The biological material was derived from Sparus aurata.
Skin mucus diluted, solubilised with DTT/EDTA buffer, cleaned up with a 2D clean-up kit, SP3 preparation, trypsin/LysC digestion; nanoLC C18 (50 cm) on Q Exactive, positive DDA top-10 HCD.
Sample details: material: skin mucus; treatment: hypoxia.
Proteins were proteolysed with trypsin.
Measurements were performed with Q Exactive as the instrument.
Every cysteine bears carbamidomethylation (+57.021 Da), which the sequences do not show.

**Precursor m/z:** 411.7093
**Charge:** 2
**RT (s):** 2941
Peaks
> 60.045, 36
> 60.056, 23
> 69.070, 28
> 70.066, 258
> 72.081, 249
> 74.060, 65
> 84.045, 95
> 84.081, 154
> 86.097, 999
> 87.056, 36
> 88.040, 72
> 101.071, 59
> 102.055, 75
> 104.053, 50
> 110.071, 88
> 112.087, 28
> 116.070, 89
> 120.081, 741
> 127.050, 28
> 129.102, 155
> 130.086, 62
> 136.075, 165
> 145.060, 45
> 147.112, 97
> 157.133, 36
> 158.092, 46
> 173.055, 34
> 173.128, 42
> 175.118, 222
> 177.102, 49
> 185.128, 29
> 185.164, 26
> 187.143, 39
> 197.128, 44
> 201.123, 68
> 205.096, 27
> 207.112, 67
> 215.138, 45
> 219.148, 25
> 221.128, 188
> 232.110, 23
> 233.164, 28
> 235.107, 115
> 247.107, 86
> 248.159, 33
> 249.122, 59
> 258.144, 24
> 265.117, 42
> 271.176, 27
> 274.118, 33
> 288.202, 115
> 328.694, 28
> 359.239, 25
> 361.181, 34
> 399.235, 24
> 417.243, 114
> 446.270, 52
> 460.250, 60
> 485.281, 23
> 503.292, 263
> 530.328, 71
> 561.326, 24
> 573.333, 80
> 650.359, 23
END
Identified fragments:
ion	m/z
y1	175.118
y2	288.202
y3	359.239
y4	446.270
y5	503.292
y6	650.359
b2	173.055
y1-NH3	158.092
y2-NH3	271.176
y5-H2O	485.281
a1	88.040
a2	145.060
internal AL-CO	157.133
internal GF-CO	177.102
internal AL	185.128
internal GF	205.096
S immonium	60.045
L/I immonium	86.097
R-NH3 immonium	112.087
F immonium	120.081
Likeliest peptide: DGFGSALR (0.99)
Modified residues: none
Chemical formula: C35H55N11O12
Theoretical neutral mass: 821.4032 Da
Error: +1.1 ppm
Explained intensity: 47%
Bond coverage: 6 of 7
Taxon: Sparus aurata
Precursor neutral mass: 821.404 Da